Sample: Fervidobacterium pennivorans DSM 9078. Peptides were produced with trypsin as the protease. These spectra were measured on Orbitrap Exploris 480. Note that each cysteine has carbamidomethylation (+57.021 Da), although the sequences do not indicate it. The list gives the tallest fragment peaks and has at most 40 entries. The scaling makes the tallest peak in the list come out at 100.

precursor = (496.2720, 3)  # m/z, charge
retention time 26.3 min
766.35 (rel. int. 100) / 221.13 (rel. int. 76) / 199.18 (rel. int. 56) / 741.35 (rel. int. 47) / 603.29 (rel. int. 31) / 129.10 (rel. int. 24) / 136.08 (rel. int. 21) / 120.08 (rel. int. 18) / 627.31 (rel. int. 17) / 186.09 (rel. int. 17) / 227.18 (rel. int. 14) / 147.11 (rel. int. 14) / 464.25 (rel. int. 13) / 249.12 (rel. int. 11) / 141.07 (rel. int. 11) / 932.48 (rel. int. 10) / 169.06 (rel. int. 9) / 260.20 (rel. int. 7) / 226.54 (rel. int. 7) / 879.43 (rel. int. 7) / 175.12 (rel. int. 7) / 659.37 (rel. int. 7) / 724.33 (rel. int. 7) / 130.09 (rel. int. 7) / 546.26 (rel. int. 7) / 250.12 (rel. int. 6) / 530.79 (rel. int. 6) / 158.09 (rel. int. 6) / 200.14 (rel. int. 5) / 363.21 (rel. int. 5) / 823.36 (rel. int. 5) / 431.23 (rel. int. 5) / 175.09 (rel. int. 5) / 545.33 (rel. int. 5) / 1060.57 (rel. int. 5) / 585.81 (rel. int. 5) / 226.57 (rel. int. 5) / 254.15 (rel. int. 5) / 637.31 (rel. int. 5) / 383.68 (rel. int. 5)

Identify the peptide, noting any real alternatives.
{"ANLQKAW[Oxidation]NGEVLK": 0.90}

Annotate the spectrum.
129.10 -> y1-H2O; 186.09 -> b2; 147.11 -> y1; 932.48 -> y8; 169.06 -> b2-NH3; 260.20 -> y2; 659.37 -> y6; 130.09 -> y1-NH3; 530.79 -> y9 2+; 158.09 -> a2; 431.23 -> y7 2+; 545.33 -> y5; 1060.57 -> y9; 585.81 -> y10-H2O 2+

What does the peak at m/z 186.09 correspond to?
The peak at m/z 186.09 is assigned to b2, which represents the first 2 residues (AN), charge 1+.